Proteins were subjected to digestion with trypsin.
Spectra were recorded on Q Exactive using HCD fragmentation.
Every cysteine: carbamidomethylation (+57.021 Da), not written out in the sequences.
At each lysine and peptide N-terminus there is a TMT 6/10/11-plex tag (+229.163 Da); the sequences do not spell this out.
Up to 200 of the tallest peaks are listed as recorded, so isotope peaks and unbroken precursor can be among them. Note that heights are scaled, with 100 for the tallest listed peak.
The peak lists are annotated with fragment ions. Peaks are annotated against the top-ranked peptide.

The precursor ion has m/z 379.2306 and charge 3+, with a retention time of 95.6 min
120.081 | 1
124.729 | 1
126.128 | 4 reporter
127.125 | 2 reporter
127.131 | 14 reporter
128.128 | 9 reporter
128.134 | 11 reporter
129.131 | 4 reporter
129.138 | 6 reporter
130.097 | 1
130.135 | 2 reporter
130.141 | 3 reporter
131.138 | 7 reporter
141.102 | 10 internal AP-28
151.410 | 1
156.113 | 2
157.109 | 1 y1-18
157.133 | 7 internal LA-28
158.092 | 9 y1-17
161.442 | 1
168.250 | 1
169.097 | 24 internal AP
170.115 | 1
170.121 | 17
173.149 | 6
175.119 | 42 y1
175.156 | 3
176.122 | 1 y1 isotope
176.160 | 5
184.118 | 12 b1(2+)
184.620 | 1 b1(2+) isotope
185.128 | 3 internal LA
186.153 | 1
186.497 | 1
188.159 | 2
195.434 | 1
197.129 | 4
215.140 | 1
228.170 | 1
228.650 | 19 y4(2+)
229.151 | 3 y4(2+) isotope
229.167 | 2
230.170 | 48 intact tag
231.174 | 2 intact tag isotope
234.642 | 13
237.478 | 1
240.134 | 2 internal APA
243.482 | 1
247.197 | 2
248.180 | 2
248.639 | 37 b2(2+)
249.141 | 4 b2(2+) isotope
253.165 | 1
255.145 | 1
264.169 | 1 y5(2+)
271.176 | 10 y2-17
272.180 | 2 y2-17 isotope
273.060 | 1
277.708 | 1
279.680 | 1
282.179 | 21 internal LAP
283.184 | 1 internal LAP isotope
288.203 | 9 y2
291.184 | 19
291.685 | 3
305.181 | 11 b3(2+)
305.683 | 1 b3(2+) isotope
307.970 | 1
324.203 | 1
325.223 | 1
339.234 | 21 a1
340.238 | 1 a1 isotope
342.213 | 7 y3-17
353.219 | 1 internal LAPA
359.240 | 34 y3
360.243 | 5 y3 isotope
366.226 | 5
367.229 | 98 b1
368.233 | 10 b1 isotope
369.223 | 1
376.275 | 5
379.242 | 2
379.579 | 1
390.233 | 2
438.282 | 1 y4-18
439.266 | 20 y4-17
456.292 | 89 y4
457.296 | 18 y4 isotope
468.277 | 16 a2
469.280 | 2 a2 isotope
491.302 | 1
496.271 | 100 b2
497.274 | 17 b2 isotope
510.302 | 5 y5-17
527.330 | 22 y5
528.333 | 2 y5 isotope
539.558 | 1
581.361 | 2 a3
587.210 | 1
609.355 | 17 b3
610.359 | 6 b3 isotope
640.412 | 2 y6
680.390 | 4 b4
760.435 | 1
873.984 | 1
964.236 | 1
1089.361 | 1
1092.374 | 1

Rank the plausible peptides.
HELAPALR
Conf.: high, 99%
Could also be: n/a

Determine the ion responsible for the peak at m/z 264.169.
Peak at m/z 264.169, assigned y5(2+): the last 5 residues (APALR), charge 2+.